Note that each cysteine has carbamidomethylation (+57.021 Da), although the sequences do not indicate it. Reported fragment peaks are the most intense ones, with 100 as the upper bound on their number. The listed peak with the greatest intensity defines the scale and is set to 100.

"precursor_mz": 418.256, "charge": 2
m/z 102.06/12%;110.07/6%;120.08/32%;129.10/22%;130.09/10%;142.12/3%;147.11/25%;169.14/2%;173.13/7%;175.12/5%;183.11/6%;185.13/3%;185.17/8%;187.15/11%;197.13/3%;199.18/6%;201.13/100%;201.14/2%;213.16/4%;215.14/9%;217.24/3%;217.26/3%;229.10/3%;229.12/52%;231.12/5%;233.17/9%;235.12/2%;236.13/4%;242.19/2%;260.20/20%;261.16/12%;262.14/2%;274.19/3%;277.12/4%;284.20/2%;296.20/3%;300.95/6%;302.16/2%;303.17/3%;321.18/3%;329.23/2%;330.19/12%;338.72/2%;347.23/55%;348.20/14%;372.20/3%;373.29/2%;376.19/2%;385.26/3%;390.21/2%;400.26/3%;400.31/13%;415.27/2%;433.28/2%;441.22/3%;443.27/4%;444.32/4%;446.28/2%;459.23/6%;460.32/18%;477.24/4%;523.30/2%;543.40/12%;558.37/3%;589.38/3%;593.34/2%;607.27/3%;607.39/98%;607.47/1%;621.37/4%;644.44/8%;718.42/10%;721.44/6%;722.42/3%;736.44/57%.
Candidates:
#1 VEFISLK	confident, 99%
Modifications: none; Calculated monoisotopic mass: 834.4851 Da; Share of listed intensity explained: 72%; Bond coverage: 6 of 6
Matched peaks:
E immonium	102.06
F immonium	120.08
y1-H2O	129.10
y1-NH3	130.09
y1	147.11
a2	201.13
b2	229.12
FI-CO internal	233.17
y2-H2O	242.19
y2	260.20
FI internal	261.16
EF internal	277.12
y3-H2O	329.23
y3	347.23
a3	348.20
EFI-H2O internal	372.20
b3	376.19
EFI internal	390.21
y4	460.32
EFIS internal	477.24
y5-H2O	589.38
y5	607.39
y6-H2O	718.42
y6	736.44

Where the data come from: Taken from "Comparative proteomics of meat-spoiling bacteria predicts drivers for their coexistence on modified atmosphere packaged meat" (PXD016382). Experimental condition: material: bacterial cells; medium: meat simulation medium; time: exponential growth phase. The enzyme used for digestion was trypsin. Spectra from Q Exactive HF-X, fragmentation method HCD.